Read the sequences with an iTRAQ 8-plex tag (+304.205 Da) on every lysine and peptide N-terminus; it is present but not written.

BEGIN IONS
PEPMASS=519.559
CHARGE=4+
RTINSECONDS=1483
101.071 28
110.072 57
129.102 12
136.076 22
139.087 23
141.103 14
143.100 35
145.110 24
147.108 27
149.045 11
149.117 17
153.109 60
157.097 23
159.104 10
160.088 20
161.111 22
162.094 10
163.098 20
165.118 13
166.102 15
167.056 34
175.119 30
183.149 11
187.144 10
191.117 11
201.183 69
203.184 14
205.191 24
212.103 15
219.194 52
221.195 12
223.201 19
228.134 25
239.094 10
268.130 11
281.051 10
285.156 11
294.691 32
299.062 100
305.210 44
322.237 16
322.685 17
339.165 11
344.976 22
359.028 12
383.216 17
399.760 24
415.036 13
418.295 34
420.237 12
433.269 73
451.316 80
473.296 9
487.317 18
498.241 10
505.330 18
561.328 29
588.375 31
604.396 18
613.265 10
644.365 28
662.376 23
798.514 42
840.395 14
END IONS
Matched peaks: y1 451.316 | y2 588.375 | y2^2+ 294.691 | y4 798.514 | y4^2+ 399.760 | y5^2+ 473.296 | b1 433.269 | b2 561.328 | b3 662.376 | b3-H2O 644.365 | int. GVA 228.134 | int. QGV 285.156 | immonium Q 101.071 | immonium H 110.072 | intact tag 305.210
Top candidate: QQTLQGVAFPLHK
Confidence: 99%
Modifications: only the fixed ones | Share of listed intensity explained: 34% | Backbone bonds with an ion: 7 of 12 | Organism: Acanthochromis polyacanthus | Precursor neutral mass: 2074.207 Da | Order not shown by the fragments: L4-A8, P10-L11

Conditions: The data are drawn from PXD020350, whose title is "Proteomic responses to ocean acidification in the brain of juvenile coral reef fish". The sample derives from Acanthochromis polyacanthus. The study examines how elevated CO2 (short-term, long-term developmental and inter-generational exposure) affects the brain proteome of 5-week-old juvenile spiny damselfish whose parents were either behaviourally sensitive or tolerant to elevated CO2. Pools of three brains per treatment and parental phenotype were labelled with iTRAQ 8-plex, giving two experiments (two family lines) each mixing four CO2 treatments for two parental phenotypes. Whole brain proteins from AllPrep flow-through, acetone precipitated, urea lysis, trypsin digestion, Sep-Pak desalting, iTRAQ 8-plex labelling of pooled samples, SCX fractionation into 15 fractions, nanoLC-MS/MS on Q Exactive HF, positive mode, top-10 HCD, three technical replicates. Sample conditions: material: whole brain; time: juvenile, 5 weeks old; extract: protein, tryptic peptides, SCX fractionated; mixed channels: control and elevated CO2 (short-term, long-term, inter-generational) for sensitive and tolerant parental phenotypes. Digestion: trypsin. What were the spectra measured on? Q Exactive HF.